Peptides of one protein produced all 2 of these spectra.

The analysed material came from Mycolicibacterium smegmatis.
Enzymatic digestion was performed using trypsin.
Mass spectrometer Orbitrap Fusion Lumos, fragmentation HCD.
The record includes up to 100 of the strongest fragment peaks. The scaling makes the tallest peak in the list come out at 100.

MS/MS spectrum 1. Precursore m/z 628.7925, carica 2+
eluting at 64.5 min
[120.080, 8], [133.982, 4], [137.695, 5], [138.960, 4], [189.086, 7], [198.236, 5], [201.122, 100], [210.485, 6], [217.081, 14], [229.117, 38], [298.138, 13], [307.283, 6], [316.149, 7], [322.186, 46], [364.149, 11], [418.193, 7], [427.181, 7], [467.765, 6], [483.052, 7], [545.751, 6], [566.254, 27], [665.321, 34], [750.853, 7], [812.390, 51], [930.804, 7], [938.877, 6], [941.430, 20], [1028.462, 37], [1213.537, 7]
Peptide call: DLSEFVEDFR (very strong)
Fragment matches: 322.186 (y_2), 566.254 (y_4), 665.321 (y_5), 812.390 (y_6), 941.430 (y_7), 1028.462 (y_8), 229.117 (b_2), 316.149 (b_3), 298.138 (b_3-H2O), 427.181 (b_4-H2O), 201.122 (a_2), 189.086 (int. SE-CO), 217.081 (int. SE), 364.149 (int. SEF), 120.080 (imm. F)

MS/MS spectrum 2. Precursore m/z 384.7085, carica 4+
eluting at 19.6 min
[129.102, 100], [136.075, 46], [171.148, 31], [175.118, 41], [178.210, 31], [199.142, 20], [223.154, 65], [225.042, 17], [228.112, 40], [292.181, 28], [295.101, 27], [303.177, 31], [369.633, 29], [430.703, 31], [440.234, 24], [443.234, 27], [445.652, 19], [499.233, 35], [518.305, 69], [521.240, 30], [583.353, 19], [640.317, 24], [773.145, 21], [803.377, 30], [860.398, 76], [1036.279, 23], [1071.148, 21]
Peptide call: GVVVLAHGYAEHAGR (very strong)
Fragment matches: 175.118 (y_1), 303.177 (y_3), 440.234 (y_4), 640.317 (y_6), 803.377 (y_7), 860.398 (y_8), 430.703 (y_8^2), 499.233 (y_9^2), 129.102 (a_2), 171.148 (int. VV-CO), 199.142 (int. VV), 136.075 (imm. Y)

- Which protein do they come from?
  Monoacylglycerol lipase (MSMEG_0220, A0QNZ7).

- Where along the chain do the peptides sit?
  GVVVLAHGYAEHAGR (32-46), DLSEFVEDFR (81-90).

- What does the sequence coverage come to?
  That is 25 of 280 residues, so 9%.